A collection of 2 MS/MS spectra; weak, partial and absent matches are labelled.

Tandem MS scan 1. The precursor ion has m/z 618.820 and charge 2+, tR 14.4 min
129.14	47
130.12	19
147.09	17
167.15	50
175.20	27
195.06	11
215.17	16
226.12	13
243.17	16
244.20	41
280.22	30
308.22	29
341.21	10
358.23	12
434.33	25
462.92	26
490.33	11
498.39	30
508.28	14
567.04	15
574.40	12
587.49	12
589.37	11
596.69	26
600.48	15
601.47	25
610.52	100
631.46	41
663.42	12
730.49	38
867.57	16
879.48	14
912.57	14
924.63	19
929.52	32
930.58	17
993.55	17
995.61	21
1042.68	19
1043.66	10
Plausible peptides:
1) H(+57.02)LQQVTDNPK, 70%
2) (+57.02)-HLQQVTDNPK, 15%
Protein's organism: Exaiptasia diaphana
Peaks accounted for (best match):
mz,ion
147.09,y1
244.20,y2
358.23,y3
574.40,y5
929.52,y8
1042.68,y9
308.22,b2
663.42,b5
879.48,b7
993.55,b8
129.14,y1-18
226.12,y2-18
341.21,y3-17
167.15,a1
280.22,a2
930.58,y8 iso1
1043.66,y9 iso1

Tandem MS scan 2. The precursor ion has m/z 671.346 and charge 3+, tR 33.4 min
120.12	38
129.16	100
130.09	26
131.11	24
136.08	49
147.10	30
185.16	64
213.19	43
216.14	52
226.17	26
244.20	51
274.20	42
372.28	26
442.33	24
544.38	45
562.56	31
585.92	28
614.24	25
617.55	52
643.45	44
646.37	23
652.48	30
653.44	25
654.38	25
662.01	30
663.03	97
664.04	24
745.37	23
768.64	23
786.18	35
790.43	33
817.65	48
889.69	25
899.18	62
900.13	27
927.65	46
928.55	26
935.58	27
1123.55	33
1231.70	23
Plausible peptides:
1) (+57.02)-TGYVYRNPDVFVGDKPK, 80%
Peaks accounted for:
mz,ion
147.10,y1
244.20,y2
372.28,y3
544.38,y5
643.45,y6
790.43,y7
889.69,y8
817.65,y14^2
899.18,y15^2
927.65,y16^2
216.14,b2
1123.55,b9
562.56,b9^2
129.16,y1-18
226.17,y2-18
120.12,F immonium
136.08,Y immonium

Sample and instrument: The biological source of the sample is Exaiptasia diaphana. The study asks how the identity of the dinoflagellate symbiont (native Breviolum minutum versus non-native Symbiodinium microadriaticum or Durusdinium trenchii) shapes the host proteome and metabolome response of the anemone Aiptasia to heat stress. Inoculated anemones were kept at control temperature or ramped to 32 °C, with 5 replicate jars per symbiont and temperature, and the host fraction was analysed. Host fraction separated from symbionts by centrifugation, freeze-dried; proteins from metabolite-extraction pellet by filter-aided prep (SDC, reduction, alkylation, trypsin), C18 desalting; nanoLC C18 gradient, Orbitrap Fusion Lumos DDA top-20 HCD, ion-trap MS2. Recorded for this sample: material: host tissue fraction (symbionts removed). Digestion of the proteins employed trypsin. Precursors were fragmented using HCD; instrument: Orbitrap Fusion Lumos. The fragment scans are low resolution (about ±0.5 m/z).